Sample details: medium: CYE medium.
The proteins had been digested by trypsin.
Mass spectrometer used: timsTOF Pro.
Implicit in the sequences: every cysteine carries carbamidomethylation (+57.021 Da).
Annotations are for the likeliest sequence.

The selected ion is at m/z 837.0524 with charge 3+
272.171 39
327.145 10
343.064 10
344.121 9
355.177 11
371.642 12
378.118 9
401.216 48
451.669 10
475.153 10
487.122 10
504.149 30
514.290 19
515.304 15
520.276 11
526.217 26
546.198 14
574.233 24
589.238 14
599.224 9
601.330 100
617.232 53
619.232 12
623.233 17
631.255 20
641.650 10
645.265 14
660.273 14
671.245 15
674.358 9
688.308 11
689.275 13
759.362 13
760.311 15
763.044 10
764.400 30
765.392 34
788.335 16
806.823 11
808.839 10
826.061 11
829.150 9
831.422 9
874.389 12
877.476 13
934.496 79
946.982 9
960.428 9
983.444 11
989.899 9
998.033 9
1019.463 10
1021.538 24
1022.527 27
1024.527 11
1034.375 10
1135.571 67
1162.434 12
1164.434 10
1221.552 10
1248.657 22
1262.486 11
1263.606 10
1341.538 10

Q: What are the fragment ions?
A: 272.171 = y2 | 401.216 = y3 | 514.290 = y4 | 601.330 = y5 | 764.400 = y6 | 877.476 = y7 | 934.496 = y8 | 1021.538 = y9 | 1135.571 = y10 | 1248.657 = y11 | 674.358 = y12++ | 344.121 = b3 | 504.149 = b4 | 617.232 = b5 | 1034.375 = b9 | 1162.434 = b10 | 487.122 = b4-NH3 | 599.224 = b5-H2O | 671.245 = b6-NH3 | 589.238 = a5

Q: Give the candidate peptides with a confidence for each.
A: NNDCIAACDQVINSGLYSIEPR
Conf.: 0.99

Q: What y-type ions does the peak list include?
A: y2, y3, y4, y5, y6, y7, y8, y9, y10, y11 and y12.

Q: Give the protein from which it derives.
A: RagB/SusD domain protein (Fjoh_3126, A5FF76), residues 232 to 253.

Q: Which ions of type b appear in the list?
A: b3, b4, b5, b9 and b10.